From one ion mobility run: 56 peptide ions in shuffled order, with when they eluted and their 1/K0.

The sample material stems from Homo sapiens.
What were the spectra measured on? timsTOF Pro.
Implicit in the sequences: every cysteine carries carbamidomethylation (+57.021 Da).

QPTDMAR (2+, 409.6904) RT 12.8 min; 1/K0 = 0.767
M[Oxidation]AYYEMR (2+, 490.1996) RT 29.7 min; 1/K0 = 0.850
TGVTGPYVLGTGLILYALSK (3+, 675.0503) RT 106.5 min; 1/K0 = 0.977
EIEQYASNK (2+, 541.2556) RT 21.2 min; 1/K0 = 0.868
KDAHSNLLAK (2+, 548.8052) RT 4.0 min; 1/K0 = 0.882
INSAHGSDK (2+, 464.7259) RT 23.3 min; 1/K0 = 0.799
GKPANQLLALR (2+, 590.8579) RT 37.7 min; 1/K0 = 0.931
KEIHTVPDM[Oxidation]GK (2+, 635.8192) RT 9.1 min; 1/K0 = 0.907
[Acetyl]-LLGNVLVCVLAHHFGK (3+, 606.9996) RT 101.2 min; 1/K0 = 0.867
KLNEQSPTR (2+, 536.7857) RT 3.0 min; 1/K0 = 0.846
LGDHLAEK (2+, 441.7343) RT 8.3 min; 1/K0 = 0.793
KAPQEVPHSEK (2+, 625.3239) RT 2.0 min; 1/K0 = 0.913
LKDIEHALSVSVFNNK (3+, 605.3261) RT 58.1 min; 1/K0 = 0.859
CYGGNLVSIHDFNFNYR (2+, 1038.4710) RT 69.8 min; 1/K0 = 1.209
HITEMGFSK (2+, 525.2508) RT 28.2 min; 1/K0 = 0.848
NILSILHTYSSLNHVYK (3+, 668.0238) RT 72.8 min; 1/K0 = 0.940
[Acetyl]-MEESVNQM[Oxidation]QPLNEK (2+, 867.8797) RT 48.2 min; 1/K0 = 1.114
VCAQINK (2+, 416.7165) RT 14.7 min; 1/K0 = 0.772
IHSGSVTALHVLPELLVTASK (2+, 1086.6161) RT 72.8 min; 1/K0 = 1.327
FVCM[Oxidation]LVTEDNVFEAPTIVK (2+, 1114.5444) RT 83.7 min; 1/K0 = 1.249
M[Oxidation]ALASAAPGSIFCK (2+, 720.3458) RT 66.8 min; 1/K0 = 0.987
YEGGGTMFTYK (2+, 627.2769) RT 43.3 min; 1/K0 = 0.903
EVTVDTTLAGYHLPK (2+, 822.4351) RT 58.4 min; 1/K0 = 1.124
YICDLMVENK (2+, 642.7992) RT 49.9 min; 1/K0 = 0.958
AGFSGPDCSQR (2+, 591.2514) RT 23.4 min; 1/K0 = 0.892
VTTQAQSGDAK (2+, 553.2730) RT 13.9 min; 1/K0 = 0.859
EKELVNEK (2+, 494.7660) RT 3.4 min; 1/K0 = 0.843
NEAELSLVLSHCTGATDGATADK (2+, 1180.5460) RT 55.3 min; 1/K0 = 1.354
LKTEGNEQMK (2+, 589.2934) RT 8.0 min; 1/K0 = 0.893
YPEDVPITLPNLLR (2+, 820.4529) RT 89.8 min; 1/K0 = 1.043
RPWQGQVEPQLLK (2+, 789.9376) RT 47.1 min; 1/K0 = 1.077
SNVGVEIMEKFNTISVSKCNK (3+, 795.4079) RT 64.5 min; 1/K0 = 1.029
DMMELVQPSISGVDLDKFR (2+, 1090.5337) RT 87.1 min; 1/K0 = 1.247
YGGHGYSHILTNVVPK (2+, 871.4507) RT 42.3 min; 1/K0 = 1.113
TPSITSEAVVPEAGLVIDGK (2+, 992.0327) RT 75.4 min; 1/K0 = 1.210
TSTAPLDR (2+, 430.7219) RT 18.2 min; 1/K0 = 0.773
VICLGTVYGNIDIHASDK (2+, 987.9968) RT 65.6 min; 1/K0 = 1.272
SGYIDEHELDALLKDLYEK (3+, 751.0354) RT 91.2 min; 1/K0 = 0.969
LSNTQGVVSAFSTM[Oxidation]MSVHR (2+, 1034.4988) RT 58.0 min; 1/K0 = 1.320
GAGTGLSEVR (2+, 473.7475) RT 24.4 min; 1/K0 = 0.826
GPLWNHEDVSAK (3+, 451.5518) RT 33.2 min; 1/K0 = 0.792
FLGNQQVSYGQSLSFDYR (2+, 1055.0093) RT 69.5 min; 1/K0 = 1.204
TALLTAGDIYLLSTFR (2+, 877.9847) RT 99.9 min; 1/K0 = 1.117
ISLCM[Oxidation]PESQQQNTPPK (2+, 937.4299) RT 59.1 min; 1/K0 = 1.184
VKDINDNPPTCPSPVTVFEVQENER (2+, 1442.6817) RT 62.0 min; 1/K0 = 1.363
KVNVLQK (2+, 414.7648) RT 7.2 min; 1/K0 = 0.770
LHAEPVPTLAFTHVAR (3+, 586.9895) RT 51.9 min; 1/K0 = 0.945
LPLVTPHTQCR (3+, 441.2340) RT 33.3 min; 1/K0 = 0.823
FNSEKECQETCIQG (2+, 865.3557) RT 29.6 min; 1/K0 = 1.051
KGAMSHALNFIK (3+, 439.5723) RT 34.9 min; 1/K0 = 0.809
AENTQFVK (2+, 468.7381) RT 20.7 min; 1/K0 = 0.811
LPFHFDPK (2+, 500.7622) RT 46.5 min; 1/K0 = 0.865
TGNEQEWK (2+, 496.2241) RT 14.5 min; 1/K0 = 0.821
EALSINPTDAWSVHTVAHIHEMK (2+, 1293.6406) RT 60.5 min; 1/K0 = 1.347
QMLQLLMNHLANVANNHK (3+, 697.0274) RT 73.2 min; 1/K0 = 0.950
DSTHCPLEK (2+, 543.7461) RT 14.0 min; 1/K0 = 0.889